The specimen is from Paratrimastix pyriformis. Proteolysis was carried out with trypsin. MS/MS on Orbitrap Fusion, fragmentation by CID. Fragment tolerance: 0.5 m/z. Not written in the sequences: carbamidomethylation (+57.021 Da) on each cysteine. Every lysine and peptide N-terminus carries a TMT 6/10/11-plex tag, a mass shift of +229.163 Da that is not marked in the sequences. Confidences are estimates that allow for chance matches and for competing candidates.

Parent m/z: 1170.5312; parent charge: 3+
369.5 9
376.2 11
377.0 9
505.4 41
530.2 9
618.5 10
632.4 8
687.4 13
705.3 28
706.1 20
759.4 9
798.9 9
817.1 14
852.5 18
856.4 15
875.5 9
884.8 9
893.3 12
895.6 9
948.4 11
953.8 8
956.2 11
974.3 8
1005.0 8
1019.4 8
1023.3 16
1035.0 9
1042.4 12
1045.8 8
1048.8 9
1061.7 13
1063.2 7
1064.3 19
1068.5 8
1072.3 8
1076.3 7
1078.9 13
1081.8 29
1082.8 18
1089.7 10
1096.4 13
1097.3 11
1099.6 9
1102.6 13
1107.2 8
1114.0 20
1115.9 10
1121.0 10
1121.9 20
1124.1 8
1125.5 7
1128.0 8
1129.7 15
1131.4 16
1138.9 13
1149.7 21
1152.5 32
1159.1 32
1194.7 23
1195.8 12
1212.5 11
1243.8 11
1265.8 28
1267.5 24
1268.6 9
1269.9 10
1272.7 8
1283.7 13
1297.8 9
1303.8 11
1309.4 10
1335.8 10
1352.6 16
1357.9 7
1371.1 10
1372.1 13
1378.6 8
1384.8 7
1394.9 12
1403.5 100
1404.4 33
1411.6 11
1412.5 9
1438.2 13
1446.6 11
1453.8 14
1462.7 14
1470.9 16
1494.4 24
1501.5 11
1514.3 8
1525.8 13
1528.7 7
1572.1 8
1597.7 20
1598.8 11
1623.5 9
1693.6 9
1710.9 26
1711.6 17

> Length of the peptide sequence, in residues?
27 residues.

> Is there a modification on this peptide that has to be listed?
Affirmative: oxidation on M4 and oxidation on M8.

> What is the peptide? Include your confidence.
NADM[Oxidation]SEDM[Oxidation]QQDAIDCATSALDNFSIEK - 99%

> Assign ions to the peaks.
1403.5  b23++
505.4  y2
1081.8  y7
705.3  y4
1265.8  y9
1710.9  b13
1494.4  b25-H2O++
1194.7  y8
1149.7  b19-H2O++
1114.0  y18++ or b18-H2O++
1597.7  b12
1082.8  y7 isotope
852.5  y5
1352.6  y10
1453.8  y11
1283.7  b9
893.3  b6
1195.8  y8 isotope
1446.6  b24++
376.2  y1
1411.6  b10
1598.8  b12 isotope
1309.4  y21++
618.5  y3
1335.8  y10-NH3
1412.5  b10 isotope
875.5  b6-H2O
530.2  b3
1272.7  b21++

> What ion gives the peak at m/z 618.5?
The ion y3 gives the peak at m/z 618.5; it corresponds to the last 3 residues (IEK), charge 1+.

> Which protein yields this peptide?
Dynein light chain LC6 (PAPYR_5706, A0ABQ8UJB2), residues 10 to 36.